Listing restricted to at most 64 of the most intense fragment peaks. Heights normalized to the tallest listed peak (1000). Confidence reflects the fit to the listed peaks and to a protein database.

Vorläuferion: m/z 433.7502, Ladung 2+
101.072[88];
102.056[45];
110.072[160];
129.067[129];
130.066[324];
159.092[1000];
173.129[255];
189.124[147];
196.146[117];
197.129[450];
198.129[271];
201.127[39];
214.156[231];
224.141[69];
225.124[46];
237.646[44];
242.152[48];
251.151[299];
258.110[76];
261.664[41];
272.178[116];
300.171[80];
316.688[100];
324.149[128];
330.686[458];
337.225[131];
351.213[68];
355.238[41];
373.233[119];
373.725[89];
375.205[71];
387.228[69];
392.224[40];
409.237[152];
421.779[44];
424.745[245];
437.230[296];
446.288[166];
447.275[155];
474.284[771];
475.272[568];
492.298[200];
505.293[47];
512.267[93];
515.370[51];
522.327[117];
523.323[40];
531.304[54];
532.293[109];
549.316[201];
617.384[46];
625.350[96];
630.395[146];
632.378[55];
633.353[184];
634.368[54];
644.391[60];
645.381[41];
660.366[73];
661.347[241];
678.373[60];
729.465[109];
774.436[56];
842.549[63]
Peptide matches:
  QILHWLG	probable
Chemical formula: C42H63N11O9
Calculated monoisotopic mass: 865.4810 Da
Backbone bonds with an ion: 4 of 6
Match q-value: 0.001
Peptide ends: one end was not made by the enzyme
Order taken from the database: Q1-I2, L6-G7
Interpreted peaks: a1 at 101.072 | imm H at 110.072 | imm W at 159.092 | y2 at 189.124 | a2 at 214.156 | b2-H2O at 224.141 | b2-NH3 at 225.124 | b4-H2O^2 at 237.646 | b2 at 242.152 | int LH at 251.151 | int WL-CO at 272.178 | int WL at 300.171 | int HW at 324.149 | b5-H2O^2 at 330.686 | b3-H2O at 337.225 | b3 at 355.238 | y3 at 375.205 | b6-H2O^2 at 387.228 | parent-H2O^2 at 424.745 | int LHW at 437.230 | b4-H2O at 474.284 | b4-NH3 at 475.272 | b4 at 492.298 | y4 at 512.267 | y5 at 625.350 | b5-H2O at 660.366 | b5-NH3 at 661.347 | b5 at 678.373 | b6-NH3 at 774.436

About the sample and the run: Material from Desulfofundulus sp. TPOSR was analysed. Sample details: strain: TPOSR (DSM 110707); genome: GCF_011393055.1; material: cells; treatment: lactate (20 mM) as electron donor; time: mid-exponential phase. Protease for the digest: trypsin. Which instrument and fragmentation? Orbitrap Exploris 480 and HCD.